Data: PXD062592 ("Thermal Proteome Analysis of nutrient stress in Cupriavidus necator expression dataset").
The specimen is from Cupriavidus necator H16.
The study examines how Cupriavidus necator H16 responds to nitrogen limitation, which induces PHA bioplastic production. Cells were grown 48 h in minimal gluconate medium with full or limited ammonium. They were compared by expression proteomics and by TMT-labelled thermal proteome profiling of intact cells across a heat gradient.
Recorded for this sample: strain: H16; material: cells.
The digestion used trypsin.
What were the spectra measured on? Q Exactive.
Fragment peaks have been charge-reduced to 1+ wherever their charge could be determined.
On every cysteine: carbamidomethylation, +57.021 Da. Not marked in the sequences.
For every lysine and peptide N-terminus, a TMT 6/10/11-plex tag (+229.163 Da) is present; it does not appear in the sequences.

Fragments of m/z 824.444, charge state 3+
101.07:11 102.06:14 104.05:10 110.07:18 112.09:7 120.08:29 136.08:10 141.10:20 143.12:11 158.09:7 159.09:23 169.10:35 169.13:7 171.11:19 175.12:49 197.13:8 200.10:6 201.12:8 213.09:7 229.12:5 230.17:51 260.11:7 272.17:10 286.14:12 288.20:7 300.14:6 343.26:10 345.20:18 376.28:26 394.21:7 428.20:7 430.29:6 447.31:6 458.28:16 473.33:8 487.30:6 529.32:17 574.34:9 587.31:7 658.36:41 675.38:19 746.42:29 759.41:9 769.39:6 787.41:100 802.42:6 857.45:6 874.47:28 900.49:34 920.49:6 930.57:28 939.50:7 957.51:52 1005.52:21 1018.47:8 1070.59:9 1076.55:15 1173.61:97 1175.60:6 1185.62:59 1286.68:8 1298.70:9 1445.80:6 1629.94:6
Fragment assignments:
- 175.12: y1
- 288.20: y2
- 487.30: y4
- 574.34: y5
- 675.38: y6
- 746.42: y7
- 874.47: y8
- 1005.52: y9
- 1076.55: y10
- 1173.61: y11
- 587.31: y11²⁺
- 1286.68: y12
- 345.20: b1
- 458.28: b2
- 529.32: b3
- 658.36: b4
- 787.41: b5
- 900.49: b6
- 957.51: b7
- 1070.59: b8
- 1185.62: b9
- 1298.70: b10
- 158.09: y1-NH3
- 857.45: y8-NH3
- 769.39: b5-H2O
- 939.50: b7-H2O
- 430.29: a2
- 759.41: a5
- 141.10: PA-CO internal
- 143.12: IG-CO internal
- 169.10: PA internal
- 171.11: IG internal
- 200.10: QA internal
- 201.12: LD-CO internal
- 229.12: LD internal
- 260.11: MQ internal
- 286.14: GLD internal
- 300.14: PAM internal
- 428.20: PAMQ internal
- 101.07: Imm-Q
- 102.06: Imm-E
- 104.05: Imm-M
- 112.09: Imm-R-NH3
- 230.17: cleaved tag
Leading candidate: DIAEEIGLDLPAMQATSAQLR [highly likely, 90%]
Monoisotopic mass: 2470.2940 Da
Intensity explained: 80%
Backbone bonds with an ion: 19 of 20
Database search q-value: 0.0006
Neutral mass: 2470.310 Da